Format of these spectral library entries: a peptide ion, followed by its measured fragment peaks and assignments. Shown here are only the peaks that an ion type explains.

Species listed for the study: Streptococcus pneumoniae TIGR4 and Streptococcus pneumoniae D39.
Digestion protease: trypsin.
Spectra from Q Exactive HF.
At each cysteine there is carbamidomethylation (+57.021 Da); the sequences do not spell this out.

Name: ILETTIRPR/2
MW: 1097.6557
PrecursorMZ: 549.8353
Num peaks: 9
86.097 999 immonium L/I
175.119 179 y1
199.180 510 a2
200.186 87 a2 M+1
227.177 213 b2
272.172 100 y2
372.229 164 y6^2+
436.751 134 y7^2+
493.291 215 y8^2+
Est. probability: 98%

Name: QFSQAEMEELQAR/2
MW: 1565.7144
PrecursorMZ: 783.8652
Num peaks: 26
120.081 415 immonium F
175.119 292 y1
198.088 213 int SQ-H2O
216.097 460 int SQ
246.158 235 y2
248.139 529 a2
258.122 380 b2-H2O
259.105 371 b2-NH3
276.134 261 b2
345.154 406 b3-H2O
346.143 320 b3-NH3
363.164 219 b3
374.214 350 y3
474.202 204 b4-NH3
487.300 401 y4
545.231 258 b5-NH3
616.344 513 y5
745.378 571 y6
774.855 278 prec-H2O^2+
876.430 811 y7
987.438 204 y8-H2O
1005.467 834 y8
1076.490 999 y9
1187.538 224 y10-NH3
1204.560 253 y10
1291.594 841 y11
Est. probability: 99%

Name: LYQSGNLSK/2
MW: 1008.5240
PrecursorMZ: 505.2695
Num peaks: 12
86.098 864 immonium L/I
101.071 177 immonium Q
129.102 393 y1-H2O
130.086 155 y1-NH3
136.076 999 immonium Y
147.113 411 y1
234.144 153 y2
249.160 643 a2
448.731 90 y8^2+
518.293 90 y5
605.323 165 y6
716.361 132 y7-NH3
Est. probability: 99%